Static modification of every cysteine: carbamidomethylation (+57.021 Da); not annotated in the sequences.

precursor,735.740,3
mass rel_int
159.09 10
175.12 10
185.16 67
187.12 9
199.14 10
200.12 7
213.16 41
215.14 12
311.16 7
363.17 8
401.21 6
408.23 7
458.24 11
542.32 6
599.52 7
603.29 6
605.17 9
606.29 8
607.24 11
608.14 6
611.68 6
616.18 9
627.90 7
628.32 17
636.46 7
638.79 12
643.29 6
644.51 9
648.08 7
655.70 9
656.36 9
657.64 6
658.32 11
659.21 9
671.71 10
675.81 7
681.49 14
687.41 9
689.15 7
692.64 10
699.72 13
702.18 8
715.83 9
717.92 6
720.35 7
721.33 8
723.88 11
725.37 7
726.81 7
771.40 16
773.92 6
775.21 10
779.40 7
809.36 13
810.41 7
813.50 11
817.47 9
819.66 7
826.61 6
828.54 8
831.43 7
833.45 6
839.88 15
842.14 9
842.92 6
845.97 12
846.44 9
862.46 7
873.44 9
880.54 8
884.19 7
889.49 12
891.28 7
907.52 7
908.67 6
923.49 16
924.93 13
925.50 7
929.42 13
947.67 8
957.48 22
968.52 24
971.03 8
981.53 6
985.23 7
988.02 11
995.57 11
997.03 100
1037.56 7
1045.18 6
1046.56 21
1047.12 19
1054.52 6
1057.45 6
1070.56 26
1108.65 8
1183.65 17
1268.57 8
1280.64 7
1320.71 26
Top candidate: IVGSASGSLIHLLWLEAGPER
Confidence: 99%
Mods: none; Chemical formula: C100H161N27O29; Calculated mass: 2204.1954 Da; Explained intensity: 40%; Bond coverage: 14 of 20; Protein match: DNA-directed RNA polymerase subunit (POLR2A, S8EXC5); Position in protein: 647-667; Order taken from the database: S4-A5, G7-I10, E16-A17, P19-E20
Peaks accounted for: 159.09 (W immonium), 175.12 (y1), 185.16 (a2), 213.16 (b2), 401.21 (y3), 458.24 (y4), 658.32 (y6), 717.92 (b14++), 771.40 (y7), 845.97 (y15++), 889.49 (y16++), 957.48 (y8), 968.52 (y18++), 988.02 (y19-H2O++), 997.03 (y19++), 1037.56 (y20-H2O++), 1046.56 (y20++), 1070.56 (y9), 1183.65 (y10), 1320.71 (y11)

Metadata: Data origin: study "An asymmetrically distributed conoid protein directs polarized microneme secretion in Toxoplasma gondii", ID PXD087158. Sample source (organism): Toxoplasma gondii ME49. The sample: extract: streptavidin enrichment of biotinylated proteins, in-gel tryptic digest. The digesting enzyme was trypsin.